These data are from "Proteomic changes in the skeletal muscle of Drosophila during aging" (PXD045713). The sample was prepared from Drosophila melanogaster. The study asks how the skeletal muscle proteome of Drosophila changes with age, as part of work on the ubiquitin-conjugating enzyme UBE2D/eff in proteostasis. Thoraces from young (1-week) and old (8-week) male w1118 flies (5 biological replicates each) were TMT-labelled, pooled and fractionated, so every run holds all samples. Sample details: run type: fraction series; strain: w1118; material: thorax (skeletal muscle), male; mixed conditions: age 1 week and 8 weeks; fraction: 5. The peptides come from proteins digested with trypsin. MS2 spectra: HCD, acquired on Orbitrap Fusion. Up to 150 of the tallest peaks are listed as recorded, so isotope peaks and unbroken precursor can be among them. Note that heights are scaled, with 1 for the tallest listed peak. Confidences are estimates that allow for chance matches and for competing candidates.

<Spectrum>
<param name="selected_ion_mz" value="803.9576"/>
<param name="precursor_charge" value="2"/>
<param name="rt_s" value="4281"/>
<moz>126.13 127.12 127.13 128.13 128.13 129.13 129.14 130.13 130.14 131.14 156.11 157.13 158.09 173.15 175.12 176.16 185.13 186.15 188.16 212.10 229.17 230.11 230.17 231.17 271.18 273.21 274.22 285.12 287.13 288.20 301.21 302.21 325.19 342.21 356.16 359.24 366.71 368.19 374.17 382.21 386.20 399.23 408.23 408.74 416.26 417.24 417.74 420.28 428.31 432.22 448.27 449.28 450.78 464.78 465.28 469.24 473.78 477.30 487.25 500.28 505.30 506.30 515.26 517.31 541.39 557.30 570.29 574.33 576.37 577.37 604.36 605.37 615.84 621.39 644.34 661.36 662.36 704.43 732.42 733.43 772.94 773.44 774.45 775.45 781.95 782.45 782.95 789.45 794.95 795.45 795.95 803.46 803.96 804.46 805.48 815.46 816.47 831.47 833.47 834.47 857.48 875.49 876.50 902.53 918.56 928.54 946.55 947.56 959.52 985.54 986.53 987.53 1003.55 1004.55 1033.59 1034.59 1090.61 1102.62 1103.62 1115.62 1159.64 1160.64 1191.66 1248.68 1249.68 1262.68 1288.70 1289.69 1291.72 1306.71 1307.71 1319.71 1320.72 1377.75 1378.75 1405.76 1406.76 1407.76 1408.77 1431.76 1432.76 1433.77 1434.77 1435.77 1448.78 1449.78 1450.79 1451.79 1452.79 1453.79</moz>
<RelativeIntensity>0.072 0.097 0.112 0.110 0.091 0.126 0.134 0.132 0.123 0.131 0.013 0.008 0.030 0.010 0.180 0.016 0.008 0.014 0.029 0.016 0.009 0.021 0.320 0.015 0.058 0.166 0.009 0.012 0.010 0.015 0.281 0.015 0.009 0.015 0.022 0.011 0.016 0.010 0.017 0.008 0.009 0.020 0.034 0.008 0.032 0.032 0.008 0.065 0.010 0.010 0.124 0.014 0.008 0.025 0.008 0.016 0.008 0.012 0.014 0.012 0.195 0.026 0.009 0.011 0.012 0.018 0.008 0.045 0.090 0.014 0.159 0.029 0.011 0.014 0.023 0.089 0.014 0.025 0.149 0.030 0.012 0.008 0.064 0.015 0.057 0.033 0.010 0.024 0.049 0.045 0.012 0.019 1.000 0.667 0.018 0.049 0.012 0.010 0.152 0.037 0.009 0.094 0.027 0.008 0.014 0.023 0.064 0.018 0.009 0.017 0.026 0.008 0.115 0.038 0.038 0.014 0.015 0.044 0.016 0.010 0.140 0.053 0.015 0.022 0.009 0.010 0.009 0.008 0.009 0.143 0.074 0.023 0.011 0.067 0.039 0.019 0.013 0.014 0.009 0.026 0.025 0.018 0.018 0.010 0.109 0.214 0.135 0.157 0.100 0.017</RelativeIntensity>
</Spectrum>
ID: [TMT6plex]-AFGVQTISGTGALR
Estimated probability: 99%
PTMs: a TMT 6/10/11-plex tag on the N-terminus; Chemical formula: C68[13C]4H120N19[15N]O21; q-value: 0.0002; Protein match: Aspartate aminotransferase, cytoplasmic (Got1, Q8IHB4); Position in protein: 130-143; Neutral mass: 1605.901 Da
Marked peaks: 803.96 is precursor++, 804.46 is precursor++ isotope, 230.17 is whole tag, 301.21 is b1, 505.30 is b3, 175.12 is y1, 273.21 is a1, 604.36 is b4, 833.47 is b6, 732.42 is b5, 1306.71 is y13, 1159.64 is y12, 129.14 is tag reporter, 130.13 is tag reporter, 131.14 is tag reporter, 129.13 is tag reporter, 448.27 is b2, 130.14 is tag reporter, 1003.55 is y10, 127.13 is tag reporter, 128.13 is tag reporter, 127.12 is tag reporter, 875.49 is y9, 128.13 is tag reporter, 576.37 is a4, 661.36 is y7, 1307.71 is y13 isotope, 126.13 is tag reporter, 420.28 is a2, 774.45 is y8, 946.55 is b7, 271.18 is y2-NH3, 1160.64 is y12 isotope, 794.95 is precursor-H2O++, 815.46 is b6-H2O, 795.45 is precursor-H2O++ isotope, 574.33 is y6, 1102.62 is y11, 1004.55 is y10 isotope, 1033.59 is b8, 834.47 is b6 isotope, 416.26 is y4, 158.09 is y1-NH3, 733.43 is b5 isotope, 605.37 is b4 isotope, 876.50 is y9 isotope, 506.30 is b3 isotope, 986.53 is y10-NH3, 704.43 is a5, 1319.71 is b12, 928.54 is b7-H2O, 644.34 is y7-NH3, 1248.68 is b11, 230.11 is int(QT), 399.23 is y4-NH3, 805.48 is a6, 947.56 is b7 isotope, 557.30 is y6-NH3, 985.54 is y10-H2O, 212.10 is int(QT-H2O), 1103.62 is y11 isotope, 302.21 is b1 isotope, 1090.61 is b9, 1191.66 is b10, 288.20 is y2, 231.17 is whole tag isotope, 775.45 is y8 isotope, 342.21 is y3-NH3, 577.37 is a4 isotope, 449.28 is b2 isotope, 918.56 is a7, 1034.59 is b8 isotope, 662.36 is y7 isotope, 477.30 is a3, 795.95 is precursor-H2O++ 2nd isotope, 500.28 is y5-NH3, 816.47 is b6-H2O isotope, 1320.72 is b12 isotope, 359.24 is y3, 517.31 is y5, 287.13 is int(GTGA), 432.22 is int(FGVQ), 274.22 is a1 isotope, 1288.70 is y13-H2O, 1291.72 is a12, 1249.68 is b11 isotope, 857.48 is y9-H2O, 386.20 is int(GVQT), 987.53 is y10-NH3 isotope, 1289.69 is y13-H2O isotope, 185.13 is int(AL), 157.13 is int(AL-CO)